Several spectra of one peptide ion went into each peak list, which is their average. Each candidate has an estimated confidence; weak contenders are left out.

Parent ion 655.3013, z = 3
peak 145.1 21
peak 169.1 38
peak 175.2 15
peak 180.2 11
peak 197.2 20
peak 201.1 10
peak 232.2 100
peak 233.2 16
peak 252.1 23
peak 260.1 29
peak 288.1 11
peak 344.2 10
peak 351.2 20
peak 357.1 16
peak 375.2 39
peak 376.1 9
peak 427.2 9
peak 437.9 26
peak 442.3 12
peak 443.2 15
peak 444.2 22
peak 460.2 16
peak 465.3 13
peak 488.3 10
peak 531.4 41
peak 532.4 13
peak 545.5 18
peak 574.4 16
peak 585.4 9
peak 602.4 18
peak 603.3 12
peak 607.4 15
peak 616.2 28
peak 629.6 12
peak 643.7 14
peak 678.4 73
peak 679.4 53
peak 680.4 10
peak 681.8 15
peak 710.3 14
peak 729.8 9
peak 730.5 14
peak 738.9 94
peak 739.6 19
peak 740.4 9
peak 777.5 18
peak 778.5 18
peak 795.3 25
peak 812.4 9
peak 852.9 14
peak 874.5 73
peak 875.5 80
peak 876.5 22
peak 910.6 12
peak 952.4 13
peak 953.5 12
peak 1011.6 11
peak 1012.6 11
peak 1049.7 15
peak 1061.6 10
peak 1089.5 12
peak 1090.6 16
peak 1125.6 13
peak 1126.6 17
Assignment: SGDDLGGHVN[Deamidated]HPVFSPDGR
Certainty: confident, 99%
PTMs: deamidation on N10
Molecular formula: C83H122N26O30
Calculated monoisotopic mass: 1962.8820 Da
Explained intensity: 51%
Bond coverage: 15 of 18
Stretches of unproven order: S1-G2, H8-V9, P16-D17
Marked peaks: y1 +R 175.2 | y2 +G 232.2 | y4 +PD 444.2 | y5 +S 531.4 | y6 +F 678.4 | y7 +V 777.5 | y8 +P 874.5 | y8(2+) 437.9 | y9 +H 1011.6 | y10 +N[Deamidated] 1126.6 | y12(2+) +HV 681.8 | y13(2+) +G 710.3 | y14(2+) +G 738.9 | y16(2+) +DL 852.9 | y17(2+) +D 910.6 | b2 +SG 145.1 | b3 +D 260.1 | b4 +D 375.2 | b5 +L 488.3 | b7 +GG 602.4 | b11 1090.6 | y4-NH3 427.2 | b4-H2O 357.1 | b4+i 376.1 | y5+i 532.4

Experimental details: Organism(s): Zea mays. Fragmentation was done with HCD. Fragment m/z values are accurate only to about 0.5.